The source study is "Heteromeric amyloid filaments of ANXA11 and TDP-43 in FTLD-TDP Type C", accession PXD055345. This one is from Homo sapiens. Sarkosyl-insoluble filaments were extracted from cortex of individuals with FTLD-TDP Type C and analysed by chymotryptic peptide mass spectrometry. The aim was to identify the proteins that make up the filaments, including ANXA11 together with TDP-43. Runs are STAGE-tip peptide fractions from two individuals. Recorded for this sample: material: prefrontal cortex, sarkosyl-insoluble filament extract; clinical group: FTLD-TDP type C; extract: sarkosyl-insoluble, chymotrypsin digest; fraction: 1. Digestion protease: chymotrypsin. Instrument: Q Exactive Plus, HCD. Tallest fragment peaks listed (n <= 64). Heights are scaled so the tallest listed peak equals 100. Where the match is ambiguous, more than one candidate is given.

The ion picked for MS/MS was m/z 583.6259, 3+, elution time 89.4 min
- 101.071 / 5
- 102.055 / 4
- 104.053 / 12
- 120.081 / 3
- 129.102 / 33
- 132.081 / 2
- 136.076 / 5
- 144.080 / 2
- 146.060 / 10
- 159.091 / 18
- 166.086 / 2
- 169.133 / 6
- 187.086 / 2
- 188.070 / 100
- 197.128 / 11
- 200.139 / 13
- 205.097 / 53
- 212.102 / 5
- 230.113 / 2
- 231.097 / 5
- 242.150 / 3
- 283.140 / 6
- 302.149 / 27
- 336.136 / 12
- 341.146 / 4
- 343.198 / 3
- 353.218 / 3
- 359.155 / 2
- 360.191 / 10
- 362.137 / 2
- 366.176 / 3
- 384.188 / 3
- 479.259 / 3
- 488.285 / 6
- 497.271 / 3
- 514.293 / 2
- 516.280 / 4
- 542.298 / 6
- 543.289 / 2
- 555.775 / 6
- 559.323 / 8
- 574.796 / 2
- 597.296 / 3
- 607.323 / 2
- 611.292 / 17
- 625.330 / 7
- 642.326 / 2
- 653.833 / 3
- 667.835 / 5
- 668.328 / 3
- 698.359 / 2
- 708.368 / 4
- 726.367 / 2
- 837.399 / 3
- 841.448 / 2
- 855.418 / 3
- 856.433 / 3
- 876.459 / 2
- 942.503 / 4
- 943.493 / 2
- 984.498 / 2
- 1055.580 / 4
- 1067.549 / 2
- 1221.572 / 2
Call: AKPVYPGQTLQTEMW, 99%
Modified residues: none
Chemical formula: C80H121N19O23S
Calculated monoisotopic mass: 1747.8603 Da
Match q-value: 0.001
Stretches of unproven order: A1-K2, P3-Y5, P6-Q8, Q11-E13
Fragment annotation:
m/z 205.097: y1
m/z 159.091: immonium W
m/z 200.139: b2
m/z 336.136: y2
m/z 104.053: immonium M
m/z 360.191: PVY internal
m/z 559.323: b5
m/z 625.330: PGQTLQ internal
m/z 283.140: PGQ internal
m/z 542.298: b5-NH3
m/z 488.285: KPVY internal
m/z 101.071: immonium Q
m/z 136.076: immonium Y
m/z 341.146: QTE-H2O internal
m/z 942.503: b9
m/z 1055.580: b10
m/z 102.055: immonium E
m/z 343.198: QTL internal
m/z 497.271: PGQTL internal
m/z 384.188: PGQT internal
m/z 841.448: b8
m/z 187.086: y1-H2O
m/z 642.326: PVYPGQ internal
m/z 698.359: b13-H2O++
m/z 362.137: TEM internal
m/z 359.155: QTE internal